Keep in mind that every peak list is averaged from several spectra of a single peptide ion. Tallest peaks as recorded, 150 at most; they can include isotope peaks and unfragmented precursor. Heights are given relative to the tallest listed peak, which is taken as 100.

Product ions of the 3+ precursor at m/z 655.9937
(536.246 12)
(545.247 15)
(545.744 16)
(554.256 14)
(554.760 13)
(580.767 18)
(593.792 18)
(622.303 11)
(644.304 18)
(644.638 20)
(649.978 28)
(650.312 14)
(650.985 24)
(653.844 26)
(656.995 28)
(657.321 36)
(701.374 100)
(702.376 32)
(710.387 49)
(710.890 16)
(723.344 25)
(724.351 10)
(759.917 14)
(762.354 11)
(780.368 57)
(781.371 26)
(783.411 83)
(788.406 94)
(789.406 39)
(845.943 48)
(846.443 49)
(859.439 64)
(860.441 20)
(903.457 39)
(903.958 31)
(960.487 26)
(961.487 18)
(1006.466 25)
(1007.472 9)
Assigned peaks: 701.374 y6+; 788.406 y7+ +S; 859.439 y8+ +A; 960.487 y9+ +T; 593.792 y11++ +PE; 622.303 y12++ +G; 723.344 b6+; 780.368 b7+ +G; 1006.466 b9+ +PE; 554.256 b10++ +T; 762.354 b7-H2O+; 545.247 b10-H2O++; 545.744 b10-NH3++; 580.767 b11-H2O++; 649.978 precursor-H2O+++; 554.760 b10++ iso1; 650.312 precursor-H2O+++ iso1; 702.376 y6+ iso1; 724.351 b6+ iso1; 781.371 b7+ iso1; 789.406 y7+ iso1; 860.441 y8+ iso1; 961.487 y9+ iso1; 1007.472 b9+ iso1
Possible peptides:
1. HVVWSNGPETASPTLQDK (fairly high, 90%)
Explained intensity: 59% | Bond coverage: 6 of 17

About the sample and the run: Species sampled: Zea mays. Peptides were fragmented with CID.